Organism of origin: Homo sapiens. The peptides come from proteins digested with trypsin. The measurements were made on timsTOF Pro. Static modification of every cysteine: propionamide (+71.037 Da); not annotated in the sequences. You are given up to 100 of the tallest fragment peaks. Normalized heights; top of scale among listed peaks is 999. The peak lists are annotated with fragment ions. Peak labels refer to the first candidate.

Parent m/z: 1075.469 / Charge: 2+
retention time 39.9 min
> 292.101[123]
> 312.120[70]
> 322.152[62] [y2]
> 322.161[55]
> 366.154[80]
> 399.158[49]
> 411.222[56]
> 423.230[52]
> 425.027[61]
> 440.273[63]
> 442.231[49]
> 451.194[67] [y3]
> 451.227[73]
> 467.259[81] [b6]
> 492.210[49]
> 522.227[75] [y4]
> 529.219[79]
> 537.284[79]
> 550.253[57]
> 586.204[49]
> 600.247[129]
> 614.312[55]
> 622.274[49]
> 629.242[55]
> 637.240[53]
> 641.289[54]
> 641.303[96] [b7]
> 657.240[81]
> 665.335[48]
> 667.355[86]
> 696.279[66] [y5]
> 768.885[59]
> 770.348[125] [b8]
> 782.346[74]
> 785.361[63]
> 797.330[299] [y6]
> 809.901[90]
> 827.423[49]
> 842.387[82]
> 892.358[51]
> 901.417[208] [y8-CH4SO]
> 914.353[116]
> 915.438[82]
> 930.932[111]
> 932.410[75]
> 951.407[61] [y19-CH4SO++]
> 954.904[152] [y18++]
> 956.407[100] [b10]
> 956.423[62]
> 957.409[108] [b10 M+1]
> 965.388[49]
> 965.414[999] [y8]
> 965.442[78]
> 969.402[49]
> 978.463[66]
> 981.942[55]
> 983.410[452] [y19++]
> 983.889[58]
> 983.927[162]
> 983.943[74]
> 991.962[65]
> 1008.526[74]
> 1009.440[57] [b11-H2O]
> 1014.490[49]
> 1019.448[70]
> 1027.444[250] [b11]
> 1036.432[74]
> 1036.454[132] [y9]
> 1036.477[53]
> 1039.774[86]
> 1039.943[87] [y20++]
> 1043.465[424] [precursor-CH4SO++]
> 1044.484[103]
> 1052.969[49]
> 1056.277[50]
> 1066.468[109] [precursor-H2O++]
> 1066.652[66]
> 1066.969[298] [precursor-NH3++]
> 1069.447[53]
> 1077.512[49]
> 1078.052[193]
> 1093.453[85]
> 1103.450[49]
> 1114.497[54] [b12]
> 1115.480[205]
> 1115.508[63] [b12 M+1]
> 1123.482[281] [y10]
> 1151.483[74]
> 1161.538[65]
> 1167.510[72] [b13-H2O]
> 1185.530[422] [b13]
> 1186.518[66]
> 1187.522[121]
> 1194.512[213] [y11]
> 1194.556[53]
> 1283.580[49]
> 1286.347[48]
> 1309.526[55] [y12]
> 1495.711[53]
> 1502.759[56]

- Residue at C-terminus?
  R = arginine.

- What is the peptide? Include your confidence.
  ALGPAGCEADASAPATCAEM[+15.9949]R [99%]